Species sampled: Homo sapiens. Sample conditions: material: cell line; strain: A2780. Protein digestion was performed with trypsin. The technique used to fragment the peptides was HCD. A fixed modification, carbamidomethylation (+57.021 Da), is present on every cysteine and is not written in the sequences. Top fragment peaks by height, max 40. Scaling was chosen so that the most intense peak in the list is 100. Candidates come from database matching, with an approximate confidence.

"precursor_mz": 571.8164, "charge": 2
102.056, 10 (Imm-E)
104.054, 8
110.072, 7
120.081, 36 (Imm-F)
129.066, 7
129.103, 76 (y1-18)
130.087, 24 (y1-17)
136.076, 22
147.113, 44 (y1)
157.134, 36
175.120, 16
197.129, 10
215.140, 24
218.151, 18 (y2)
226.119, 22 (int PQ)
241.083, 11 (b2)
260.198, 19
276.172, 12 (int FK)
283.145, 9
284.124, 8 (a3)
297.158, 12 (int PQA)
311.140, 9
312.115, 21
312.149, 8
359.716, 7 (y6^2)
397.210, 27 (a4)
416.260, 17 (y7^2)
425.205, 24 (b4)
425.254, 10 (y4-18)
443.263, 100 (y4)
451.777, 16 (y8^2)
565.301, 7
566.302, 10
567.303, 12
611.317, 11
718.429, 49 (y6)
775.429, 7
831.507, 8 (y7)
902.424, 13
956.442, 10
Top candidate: (pyro)-QEALFKPQAK
Posterior probability: 99%
Formula: C53H83N13O15 | Theoretical neutral mass: 1141.6132 Da | Matched intensity: 67% | From protein: TRAF family member-associated NF-kappa-B activator (TANK, Q92844) | Protein's organism: Homo sapiens